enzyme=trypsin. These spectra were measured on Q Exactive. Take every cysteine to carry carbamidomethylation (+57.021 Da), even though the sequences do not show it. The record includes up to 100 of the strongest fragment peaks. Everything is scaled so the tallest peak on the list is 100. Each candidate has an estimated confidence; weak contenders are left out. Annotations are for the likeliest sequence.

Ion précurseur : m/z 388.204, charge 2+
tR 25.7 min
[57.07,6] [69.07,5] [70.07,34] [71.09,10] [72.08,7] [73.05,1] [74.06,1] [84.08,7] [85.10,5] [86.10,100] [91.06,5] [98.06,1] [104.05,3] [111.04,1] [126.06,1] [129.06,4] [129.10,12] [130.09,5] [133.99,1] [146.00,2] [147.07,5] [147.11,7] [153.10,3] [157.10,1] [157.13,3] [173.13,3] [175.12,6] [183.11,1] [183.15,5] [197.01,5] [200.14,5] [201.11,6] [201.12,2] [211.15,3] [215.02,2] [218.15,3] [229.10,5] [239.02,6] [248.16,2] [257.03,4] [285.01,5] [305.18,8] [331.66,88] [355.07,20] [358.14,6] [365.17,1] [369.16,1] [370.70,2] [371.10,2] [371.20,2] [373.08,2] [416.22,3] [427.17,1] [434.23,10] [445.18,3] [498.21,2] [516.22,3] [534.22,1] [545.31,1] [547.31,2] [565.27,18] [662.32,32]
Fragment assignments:
L/I immonium: 86.10
y6++: 331.66
P immonium: 70.07
y6: 662.32
y5: 565.27
y1-H2O: 129.10
y4: 434.23
y3: 305.18
y1: 147.11
K-NH3 immonium: 84.08
internal-PM-CO: 201.11
internal-PME: 358.14
y2-H2O: 200.14
internal-PM: 229.10
y1-NH3: 130.09
a2: 183.15
y2: 218.15
internal-PMES: 445.18
b2: 211.15
M immonium: 104.05
y4-H2O: 416.22
internal-PMESA: 516.22
y2-NH3: 201.12
Putative peptide: IPMESAK
Conf.: 50%
Close rivals: LPMESAK (confidence 50%)
Mass alone cannot separate the I and L versions.
Observed mass: 774.393 Da